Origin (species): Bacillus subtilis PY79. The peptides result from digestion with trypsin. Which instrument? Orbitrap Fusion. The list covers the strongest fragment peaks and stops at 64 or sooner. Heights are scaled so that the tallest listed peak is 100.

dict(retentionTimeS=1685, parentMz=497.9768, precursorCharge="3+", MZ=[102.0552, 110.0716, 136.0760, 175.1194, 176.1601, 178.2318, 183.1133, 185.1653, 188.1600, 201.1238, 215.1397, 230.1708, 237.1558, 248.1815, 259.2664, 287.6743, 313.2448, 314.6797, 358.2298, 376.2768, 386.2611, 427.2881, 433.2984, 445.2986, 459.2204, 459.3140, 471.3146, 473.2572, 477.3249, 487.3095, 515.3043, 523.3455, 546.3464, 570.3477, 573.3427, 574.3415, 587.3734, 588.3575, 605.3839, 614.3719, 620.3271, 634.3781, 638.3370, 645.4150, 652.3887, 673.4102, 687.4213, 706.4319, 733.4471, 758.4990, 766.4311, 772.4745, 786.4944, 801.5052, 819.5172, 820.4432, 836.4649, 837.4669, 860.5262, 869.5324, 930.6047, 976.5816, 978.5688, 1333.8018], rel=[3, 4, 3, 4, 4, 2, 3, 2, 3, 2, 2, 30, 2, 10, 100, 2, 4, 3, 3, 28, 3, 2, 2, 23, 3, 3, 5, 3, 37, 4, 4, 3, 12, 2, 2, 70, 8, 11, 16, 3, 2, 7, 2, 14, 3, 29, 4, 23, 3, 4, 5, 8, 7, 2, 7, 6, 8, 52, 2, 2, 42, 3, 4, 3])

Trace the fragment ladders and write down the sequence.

At charge 3+, a precursor m/z of 497.9768 gives a neutral mass of 1490.909 Da.

y series (read from the C-terminus; start 19.018, water plus a proton):
y1 376.2768: +357.2590 = K(+229.16)
y2 477.3249: +101.0481 = T
y3 605.3839: +128.0590 = Q
y4 706.4319: +101.0480 = T
y5 819.5172: +113.0853 = L/I
Gap between the last y ion and the whole peptide (MH+): 672.40 = residues not identified by this step

b-ion ladder, read starting at the N-terminus, from a single proton (1.007):
b2 445.2986: +444.2913 = a gap that could be K(+229.16) + S
b3 574.3415: +129.0429 = E
b4 673.4102: +99.0687 = V
b5 786.4944: +113.0842 = L/I

That gives (444.2913 Da)EVLTQTK[TMT6plex]; these steps do not settle the rest. Each L may be isoleucine.

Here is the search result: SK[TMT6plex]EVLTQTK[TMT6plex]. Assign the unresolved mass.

The gap of 444.2913 is SK[TMT6plex], calculated 444.290.
The whole peptide comes to 1490.907 Da, against 1490.909 measured.

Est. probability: 0.99
Ions assigned: 376.2768 = y1, 477.3249 = y2, 605.3839 = y3, 706.4319 = y4, 819.5172 = y5, 445.2986 = b2, 574.3415 = b3, 287.6743 = b3++, 673.4102 = b4, 786.4944 = b5, 459.3140 = y2-H2O, 587.3734 = y3-H2O, 588.3575 = y3-NH3, 801.5052 = y5-H2O, 427.2881 = b2-H2O, 869.5324 = b6-H2O, 546.3464 = a3, 645.4150 = a4, 758.4990 = a5, 215.1397 = internal-LT, 487.3095 = internal-K[TMT6plex]E, 102.0552 = imm E, 230.1708 = intact tag